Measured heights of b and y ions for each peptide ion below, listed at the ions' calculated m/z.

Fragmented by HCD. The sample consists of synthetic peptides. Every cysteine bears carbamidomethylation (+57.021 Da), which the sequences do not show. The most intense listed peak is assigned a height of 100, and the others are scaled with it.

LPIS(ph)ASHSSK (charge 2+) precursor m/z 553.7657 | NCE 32
147.113	32	y1
211.144	27	b2
234.145	8	y2
321.177	10	y3
324.228	4	b3
458.236	3	y4
497.224	100	y9(2+)
545.268	15	y5
616.305	9	y6
783.303	14	y7
993.440	5	y9

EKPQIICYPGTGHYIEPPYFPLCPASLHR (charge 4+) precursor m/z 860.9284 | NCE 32
175.119	11	y1
195.115	2	y5(3+)
258.145	1	b2
312.178	4	y2
340.696	11	y6(2+)
355.198	1	b3
420.711	18	y7(2+)
425.262	3	y3
435.231	1	b7(2+)
477.253	15	y8(2+)
512.294	7	y4
525.779	37	y9(2+)
583.331	7	y5
596.340	4	b5
599.313	10	y10(2+)
629.642	2	b16(3+)
661.993	5	b17(3+)
680.384	100	y6
709.424	2	b6
729.372	2	y12(2+)
741.364	3	b13(2+)
777.898	8	y13(2+)
822.896	7	b14(2+)
840.414	48	y7
842.419	6	y14(2+)
869.455	3	b7
879.438	6	b15(2+)
943.959	32	b16(2+)
953.499	19	y8
980.493	2	y16(2+)
992.485	11	b17(2+)
1032.518	7	b8
1050.551	60	y9
1104.555	1	y28(3+)
1122.543	15	b19(2+)
1196.078	7	b20(2+)
1360.683	2	y11
1757.868	2	b15
1886.911	6	b16

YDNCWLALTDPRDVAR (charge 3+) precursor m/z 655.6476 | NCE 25
175.119	1	y1
279.098	13	b2
357.206	100	y6(2+)
393.140	6	b3
414.720	3	y7(2+)
465.244	10	y8(2+)
521.786	19	y9(2+)
553.171	8	b4
557.304	51	y10(2+)
613.846	62	y11(2+)
706.886	61	y12(2+)
713.405	6	y6
739.250	4	b5
786.901	34	y13(2+)
843.923	53	y14(2+)
852.334	3	b6
901.436	36	y15(2+)
923.372	3	b7
1036.456	3	b8
1252.530	6	b10

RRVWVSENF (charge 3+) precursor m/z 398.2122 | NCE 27
157.108	2	b2(2+)
166.086	43	y1
299.682	10	b4(2+)
349.216	35	b5(2+)
392.732	73	b6(2+)
457.254	100	b7(2+)
514.275	93	b8(2+)
598.357	2	b4

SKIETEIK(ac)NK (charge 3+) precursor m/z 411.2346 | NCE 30
147.113	13	y1
216.134	21	b2
229.634	1	b4(2+)
261.156	44	y2
272.676	8	y4(2+)
280.158	1	b5(2+)
329.218	11	b3
431.261	100	y3
458.261	17	b4
544.345	60	y4
559.309	12	b5
673.388	11	y5
688.351	16	b6
774.436	4	y6

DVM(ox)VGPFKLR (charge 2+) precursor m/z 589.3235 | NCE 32
175.119	12	y1
215.103	20	b2
288.203	6	y2
330.713	2	y5(2+)
359.224	9	y6(2+)
362.138	45	b3
408.758	6	y7(2+)
416.298	3	y3
461.206	3	b4
482.276	40	y8(2+)
518.228	2	b5
531.810	12	y9(2+)
563.366	2	y4
660.419	31	y5
717.441	100	y6
816.509	53	y7
963.544	14	y8
1003.528	1	b9

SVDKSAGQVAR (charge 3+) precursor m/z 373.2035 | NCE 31
173.116	3	y3(2+)
175.119	23	y1
187.108	21	b2
246.156	31	y2
345.224	46	y3
408.738	12	y8(2+)
430.230	3	b4
466.251	26	y9(2+)
473.283	11	y4
517.262	2	b5
530.305	31	y5
588.299	3	b6
601.342	35	y6
645.320	3	b7
688.374	100	y7

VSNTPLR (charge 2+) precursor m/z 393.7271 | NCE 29
175.119	15	y1
187.108	39	b2
288.203	8	y2
300.677	3	y5(2+)
385.256	8	y3
486.303	7	y4
499.251	2	b5
600.346	100	y5
612.335	3	b6

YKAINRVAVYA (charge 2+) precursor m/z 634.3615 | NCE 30
253.118	44	y2
292.166	25	b2
352.187	4	y3
363.203	10	b3
458.772	18	b8(2+)
508.306	49	b9(2+)
552.830	19	y10(2+)
589.838	23	b10(2+)
590.330	14	b5
792.436	18	y7
845.499	4	b7
905.520	24	y8
916.536	16	b8
976.557	100	y9
1015.605	38	b9

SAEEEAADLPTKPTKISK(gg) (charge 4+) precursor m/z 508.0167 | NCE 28
131.081	68	y1(2+)
159.076	56	b2
261.156	7	y1
288.119	19	b3
348.188	12	y2
371.892	7	y9(3+)
394.237	4	y6(2+)
409.587	6	y10(3+)
417.162	10	b4
447.929	2	y11(3+)
458.285	5	y7(2+)
461.272	3	y3
471.608	6	y12(3+)
495.287	7	y13(3+)
508.809	4	y8(2+)
546.204	8	b5
557.335	100	y9(2+)
581.316	1	y15(3+)
589.367	1	y4
613.877	30	y10(2+)
617.241	10	b6
624.330	2	y16(3+)
671.390	47	y11(2+)
688.278	3	b7
690.414	1	y5
706.909	44	y12(2+)
742.428	39	y13(2+)
787.467	24	y6
803.305	12	b8
806.949	19	y14(2+)
871.470	4	y15(2+)
915.562	2	y7
1016.610	1	y8
1113.663	4	y9

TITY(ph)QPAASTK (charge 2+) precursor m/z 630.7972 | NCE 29
147.113	2	y1
215.139	27	b2
248.160	3	y2
316.187	7	b3
335.193	9	y3
406.230	9	y4
477.267	2	y5
523.731	43	y9(2+)
559.216	1	b4
574.320	50	y6
580.273	6	y10(2+)
687.275	3	b5
702.378	13	y7
945.408	22	y8
1046.455	100	y9

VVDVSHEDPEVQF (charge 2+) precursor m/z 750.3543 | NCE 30
166.086	16	y1
199.144	20	b2
294.145	45	y2
314.171	10	b3
393.213	4	y3
554.251	13	b10(2+)
603.786	5	b11(2+)
619.309	8	y5
637.330	7	b6
766.373	16	b7
881.400	71	b8
978.453	5	b9
1107.495	100	b10
1206.564	53	b11
1334.622	6	b12

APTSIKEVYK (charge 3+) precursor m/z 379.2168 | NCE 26
147.113	20	y1
169.097	8	b2
310.176	17	y2
333.695	3	y5(2+)
390.237	7	y6(2+)
409.245	12	y3
433.753	25	y7(2+)
484.277	83	y8(2+)
532.803	100	y9(2+)
538.287	24	y4
666.382	20	y5
779.466	12	y6
866.498	25	y7
967.546	19	y8